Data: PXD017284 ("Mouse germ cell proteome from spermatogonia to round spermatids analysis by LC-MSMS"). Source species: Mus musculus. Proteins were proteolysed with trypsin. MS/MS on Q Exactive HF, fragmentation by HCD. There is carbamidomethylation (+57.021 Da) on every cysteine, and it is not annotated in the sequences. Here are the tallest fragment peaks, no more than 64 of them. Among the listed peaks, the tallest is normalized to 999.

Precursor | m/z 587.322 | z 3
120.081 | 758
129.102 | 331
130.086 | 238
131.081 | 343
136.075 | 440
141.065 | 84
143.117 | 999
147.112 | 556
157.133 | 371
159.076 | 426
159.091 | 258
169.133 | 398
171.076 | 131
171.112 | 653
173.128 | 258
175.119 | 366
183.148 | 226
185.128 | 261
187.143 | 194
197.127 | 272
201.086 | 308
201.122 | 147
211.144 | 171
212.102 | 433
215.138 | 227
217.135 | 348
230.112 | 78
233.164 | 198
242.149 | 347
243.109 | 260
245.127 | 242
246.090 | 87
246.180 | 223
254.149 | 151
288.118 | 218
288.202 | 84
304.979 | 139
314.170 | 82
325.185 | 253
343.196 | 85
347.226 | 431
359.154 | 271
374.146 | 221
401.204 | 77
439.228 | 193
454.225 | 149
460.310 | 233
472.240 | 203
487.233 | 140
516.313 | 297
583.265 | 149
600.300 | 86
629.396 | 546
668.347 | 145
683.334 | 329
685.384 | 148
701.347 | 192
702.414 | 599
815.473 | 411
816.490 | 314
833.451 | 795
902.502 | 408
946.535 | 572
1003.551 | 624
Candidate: ASAELQTLLMNQLTVK [99%]
Molecular formula: C76H134N20O25S | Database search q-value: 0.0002 | Protein: Anaphase-promoting complex subunit 4 (Anapc4, Q91W96) | Protein's organism: Mus musculus | Precursor neutral mass: 1758.944 Da | Residues whose order the peaks leave open: A1-S2, N11-Q12
Peaks accounted for:
120.081 | 758 <?>
129.102 | 331 <y1-H2O>
130.086 | 238 <y1-NH3>
131.081 | 343 <a2>
136.075 | 440 <?>
141.065 | 84 <b2-H2O>
143.117 | 999 <?>
147.112 | 556 <y1>
157.133 | 371 <?>
159.076 | 426 <b2>
159.091 | 258 <?>
169.133 | 398 <?>
171.076 | 131 <?>
171.112 | 653 <?>
173.128 | 258 <?>
175.119 | 366 <?>
183.148 | 226 <?>
185.128 | 261 <?>
187.143 | 194 <?>
197.127 | 272 <?>
201.086 | 308 <?>
201.122 | 147 <?>
211.144 | 171 <?>
212.102 | 433 <b3-H2O>
215.138 | 227 <?>
217.135 | 348 <?>
230.112 | 78 <b3>
233.164 | 198 <?>
242.149 | 347 <?>
243.109 | 260 <?>
245.127 | 242 <?>
246.090 | 87 <?>
246.180 | 223 <y2>
254.149 | 151 <?>
288.118 | 218 <int(SAE)>
288.202 | 84 <?>
304.979 | 139 <?>
314.170 | 82 <int(AEL)>
325.185 | 253 <?>
343.196 | 85 <y6-NH3 2+>
347.226 | 431 <y3>
359.154 | 271 <b4>
374.146 | 221 <int(MNQ)>
401.204 | 77 <int(SAEL)>
439.228 | 193 <?>
454.225 | 149 <b5-H2O>
460.310 | 233 <y4>
472.240 | 203 <b5>
487.233 | 140 <int(LMNQ)>
516.313 | 297 <?>
583.265 | 149 <b6-NH3>
600.300 | 86 <b6>
629.396 | 546 <?>
668.347 | 145 <?>
683.334 | 329 <b7-H2O>
685.384 | 148 <y6-NH3>
701.347 | 192 <b7>
702.414 | 599 <y6>
815.473 | 411 <?>
816.490 | 314 <?>
833.451 | 795 <y7>
902.502 | 408 <?>
946.535 | 572 <y8>
1003.551 | 624 <?>